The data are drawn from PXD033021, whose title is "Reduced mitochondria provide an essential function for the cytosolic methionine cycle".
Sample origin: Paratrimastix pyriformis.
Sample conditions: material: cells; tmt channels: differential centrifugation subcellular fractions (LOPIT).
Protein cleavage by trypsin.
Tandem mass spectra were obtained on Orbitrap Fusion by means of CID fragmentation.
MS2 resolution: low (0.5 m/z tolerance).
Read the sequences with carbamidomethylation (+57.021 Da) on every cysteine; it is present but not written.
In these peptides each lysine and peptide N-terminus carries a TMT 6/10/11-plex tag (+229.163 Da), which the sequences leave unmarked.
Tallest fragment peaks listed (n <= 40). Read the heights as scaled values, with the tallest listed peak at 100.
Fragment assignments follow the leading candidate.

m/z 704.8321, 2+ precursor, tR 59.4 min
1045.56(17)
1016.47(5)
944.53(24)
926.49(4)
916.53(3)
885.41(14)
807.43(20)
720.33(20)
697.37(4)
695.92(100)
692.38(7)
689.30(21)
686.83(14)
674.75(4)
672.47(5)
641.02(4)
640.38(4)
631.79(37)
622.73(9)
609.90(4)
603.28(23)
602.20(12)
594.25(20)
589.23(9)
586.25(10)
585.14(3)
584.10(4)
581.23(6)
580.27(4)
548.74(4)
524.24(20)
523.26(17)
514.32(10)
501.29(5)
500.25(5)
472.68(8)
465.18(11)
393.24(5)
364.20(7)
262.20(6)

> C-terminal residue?
Glutamine, i.e. Q.

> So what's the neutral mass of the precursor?
In daltons, 1407.650, from (m/z − 1.00728) × 2.

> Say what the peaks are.
695.92 = prec-H2O++; 631.79 = b9++; 944.53 = b6; 603.28 = b3-H2O; 689.30 = y6; 720.33 = b4; 524.24 = b2; 807.43 = b5; 523.26 = b7++; 1045.56 = b7; 885.41 = y8; 602.20 = y5; 465.18 = y4; 364.20 = y3; 692.38 = a4; 393.24 = b1; 1016.47 = y9; 926.49 = b6-H2O; 916.53 = a6

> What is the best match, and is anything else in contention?
YMPVSHTCGQ, confident